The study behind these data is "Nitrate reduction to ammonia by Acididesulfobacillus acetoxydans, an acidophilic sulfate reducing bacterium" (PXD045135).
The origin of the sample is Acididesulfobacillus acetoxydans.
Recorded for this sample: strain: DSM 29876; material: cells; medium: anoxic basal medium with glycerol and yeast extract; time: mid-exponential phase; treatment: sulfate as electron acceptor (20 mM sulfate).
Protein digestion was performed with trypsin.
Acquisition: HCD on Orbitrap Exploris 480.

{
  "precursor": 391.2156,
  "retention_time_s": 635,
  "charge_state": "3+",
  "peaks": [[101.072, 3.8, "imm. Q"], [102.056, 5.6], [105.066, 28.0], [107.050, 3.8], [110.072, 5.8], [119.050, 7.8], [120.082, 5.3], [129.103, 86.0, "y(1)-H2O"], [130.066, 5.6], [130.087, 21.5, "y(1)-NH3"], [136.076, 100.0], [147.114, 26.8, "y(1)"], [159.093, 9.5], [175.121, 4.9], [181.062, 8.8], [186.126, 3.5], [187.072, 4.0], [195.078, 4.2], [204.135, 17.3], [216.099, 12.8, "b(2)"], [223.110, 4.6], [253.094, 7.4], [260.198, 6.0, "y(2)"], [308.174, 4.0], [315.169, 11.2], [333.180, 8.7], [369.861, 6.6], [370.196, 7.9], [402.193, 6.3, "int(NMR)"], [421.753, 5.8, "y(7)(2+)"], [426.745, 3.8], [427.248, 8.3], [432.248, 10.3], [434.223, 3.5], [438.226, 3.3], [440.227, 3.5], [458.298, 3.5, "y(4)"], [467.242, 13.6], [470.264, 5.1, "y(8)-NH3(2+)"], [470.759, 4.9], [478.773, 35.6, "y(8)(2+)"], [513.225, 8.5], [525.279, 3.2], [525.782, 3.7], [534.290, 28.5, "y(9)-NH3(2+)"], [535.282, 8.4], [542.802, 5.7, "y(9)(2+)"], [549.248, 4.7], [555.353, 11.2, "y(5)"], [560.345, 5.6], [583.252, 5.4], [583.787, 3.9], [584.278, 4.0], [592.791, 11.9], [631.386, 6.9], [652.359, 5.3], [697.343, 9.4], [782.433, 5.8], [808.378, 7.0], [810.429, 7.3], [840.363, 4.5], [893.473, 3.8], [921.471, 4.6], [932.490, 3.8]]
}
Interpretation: SQNMRPPTLK (prob. 0.99)
PTMs: none | Calculated monoisotopic mass: 1170.6179 Da | Matched intensity: 37% | Bond coverage: 7 of 9 | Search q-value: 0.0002 | Taxon: Acididesulfobacillus acetoxydans | Precursor neutral mass: 1170.625 Da | Residues whose order the peaks leave open: M4-R5, P7-T8
Apparently also in the isolation window: YSKDHDWAKVEGK (4+, m/z 391.45): y(2) 204.135; y(3) 333.180; y(4) 432.248; y(5) 560.345; y(8) 932.490